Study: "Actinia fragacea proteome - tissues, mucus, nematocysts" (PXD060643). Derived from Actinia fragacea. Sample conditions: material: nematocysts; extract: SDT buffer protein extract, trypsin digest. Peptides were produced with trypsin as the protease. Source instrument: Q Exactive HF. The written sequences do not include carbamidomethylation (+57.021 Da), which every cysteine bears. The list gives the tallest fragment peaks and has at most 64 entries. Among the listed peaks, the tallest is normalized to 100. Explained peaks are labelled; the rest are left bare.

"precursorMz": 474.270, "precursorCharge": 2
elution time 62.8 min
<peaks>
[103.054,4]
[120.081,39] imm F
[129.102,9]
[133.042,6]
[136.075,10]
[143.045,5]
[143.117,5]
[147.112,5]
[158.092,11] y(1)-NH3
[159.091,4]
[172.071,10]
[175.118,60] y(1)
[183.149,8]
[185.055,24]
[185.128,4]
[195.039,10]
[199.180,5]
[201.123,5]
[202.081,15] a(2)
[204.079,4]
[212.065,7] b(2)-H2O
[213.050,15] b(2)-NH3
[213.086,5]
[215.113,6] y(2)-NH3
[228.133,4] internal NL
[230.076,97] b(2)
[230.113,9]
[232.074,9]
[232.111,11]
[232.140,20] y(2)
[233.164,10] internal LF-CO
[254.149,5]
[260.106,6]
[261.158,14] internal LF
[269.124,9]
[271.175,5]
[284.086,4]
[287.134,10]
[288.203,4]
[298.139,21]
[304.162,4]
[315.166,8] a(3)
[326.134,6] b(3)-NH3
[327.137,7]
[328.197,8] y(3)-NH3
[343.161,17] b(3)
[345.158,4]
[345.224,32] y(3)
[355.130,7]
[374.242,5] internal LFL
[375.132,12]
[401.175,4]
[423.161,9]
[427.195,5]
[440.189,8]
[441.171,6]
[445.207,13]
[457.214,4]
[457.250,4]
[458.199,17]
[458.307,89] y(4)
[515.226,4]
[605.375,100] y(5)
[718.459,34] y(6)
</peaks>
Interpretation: DNLFLLGR
Assignment confidence: high, 99%
PTMs: none
Chemical formula: C43H70N12O12
Intensity explained: 65%
Bonds covered: 6 of 7
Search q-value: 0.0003
Source protein: Paraspeckle component 1-like (LOC116289899, A0A6P8H8D3)
Protein positions: 211-218
Order not shown by the fragments: D1-N2